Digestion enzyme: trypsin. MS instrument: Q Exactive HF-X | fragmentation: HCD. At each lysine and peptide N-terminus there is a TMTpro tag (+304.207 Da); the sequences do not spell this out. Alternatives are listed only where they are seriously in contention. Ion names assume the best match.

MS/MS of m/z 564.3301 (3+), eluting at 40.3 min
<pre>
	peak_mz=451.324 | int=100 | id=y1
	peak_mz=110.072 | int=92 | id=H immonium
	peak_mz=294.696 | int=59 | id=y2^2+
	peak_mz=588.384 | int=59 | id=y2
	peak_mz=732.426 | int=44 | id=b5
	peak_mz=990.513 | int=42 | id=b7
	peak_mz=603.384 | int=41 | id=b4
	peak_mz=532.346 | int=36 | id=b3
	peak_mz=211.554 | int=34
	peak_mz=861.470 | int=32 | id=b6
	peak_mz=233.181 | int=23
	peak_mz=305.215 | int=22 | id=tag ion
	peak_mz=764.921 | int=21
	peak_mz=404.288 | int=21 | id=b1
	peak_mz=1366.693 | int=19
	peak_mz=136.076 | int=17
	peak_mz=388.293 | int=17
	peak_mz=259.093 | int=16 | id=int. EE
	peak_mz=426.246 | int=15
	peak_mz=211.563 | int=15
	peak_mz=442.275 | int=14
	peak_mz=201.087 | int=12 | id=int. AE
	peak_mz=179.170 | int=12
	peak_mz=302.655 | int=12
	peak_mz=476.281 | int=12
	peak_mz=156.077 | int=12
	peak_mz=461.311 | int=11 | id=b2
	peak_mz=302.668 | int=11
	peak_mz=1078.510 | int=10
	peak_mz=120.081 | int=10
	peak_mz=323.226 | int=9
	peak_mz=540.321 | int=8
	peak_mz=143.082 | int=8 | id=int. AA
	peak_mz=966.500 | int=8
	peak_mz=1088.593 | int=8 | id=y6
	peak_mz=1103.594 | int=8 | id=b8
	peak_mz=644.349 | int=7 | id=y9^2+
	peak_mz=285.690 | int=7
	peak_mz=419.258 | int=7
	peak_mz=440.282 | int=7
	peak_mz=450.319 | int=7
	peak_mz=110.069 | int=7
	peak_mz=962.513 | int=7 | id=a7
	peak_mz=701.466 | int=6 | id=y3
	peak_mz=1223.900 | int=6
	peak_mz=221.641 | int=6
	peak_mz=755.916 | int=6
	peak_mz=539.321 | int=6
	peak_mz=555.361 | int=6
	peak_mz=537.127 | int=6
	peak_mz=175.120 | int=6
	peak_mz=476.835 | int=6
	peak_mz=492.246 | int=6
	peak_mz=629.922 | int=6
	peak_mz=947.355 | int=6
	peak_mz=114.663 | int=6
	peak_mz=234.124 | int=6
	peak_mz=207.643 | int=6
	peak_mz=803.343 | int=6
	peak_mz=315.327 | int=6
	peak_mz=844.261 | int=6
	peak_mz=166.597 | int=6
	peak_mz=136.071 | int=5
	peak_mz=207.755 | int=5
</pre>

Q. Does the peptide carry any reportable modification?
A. No.

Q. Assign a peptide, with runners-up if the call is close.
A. VGAAEEELHK
Probability correct: 0.99
Other candidates: none close

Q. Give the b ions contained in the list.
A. b1, b2, b3, b4, b5, b6, b7 and b8.

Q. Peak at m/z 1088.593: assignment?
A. At m/z 1088.593: y6, corresponding to the last 6 residues (EEELHK), charge 1+.

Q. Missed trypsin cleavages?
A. No, none.

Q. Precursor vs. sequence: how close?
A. The mass error is +8.1 ppm, as the calculated m/z is 564.3255.